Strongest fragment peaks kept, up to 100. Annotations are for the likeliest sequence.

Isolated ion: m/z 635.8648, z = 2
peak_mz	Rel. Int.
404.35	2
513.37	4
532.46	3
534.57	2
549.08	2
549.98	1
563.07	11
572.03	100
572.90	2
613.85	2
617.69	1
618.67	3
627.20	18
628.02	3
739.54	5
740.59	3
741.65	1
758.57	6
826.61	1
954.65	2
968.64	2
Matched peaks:
* 532.46 = y4
* 758.57 = y6 +PE
* 513.37 = b5
* 739.54 = b7 +PE
* 968.64 = b9 +TQ
* 563.07 = b10²⁺ +R
* 627.20 = p-H2O²⁺
Best hit: SVIGRPETQRK
Probability: 90%
Not ruled out: none
Mods: none | Elemental formula: C53H95N19O17 | Mass error: -0.2 ppm | Share of listed intensity explained: 28% | Protein's organism: Staphylococcus aureus | Neutral mass: 1269.715 Da | Residues the ladder does not order: S1-R5, P6-E7, T8-Q9

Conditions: The sample derives from Staphylococcus aureus subsp. aureus str. Newman. Recorded for this sample: strain: Newman; material: cells; medium: chemically defined medium without methionine; treatment: methionine addition after methionine deprivation; dose: 10 mM methionine. Proteins were proteolysed with trypsin. The fragment scans are low resolution (about ±0.5 m/z).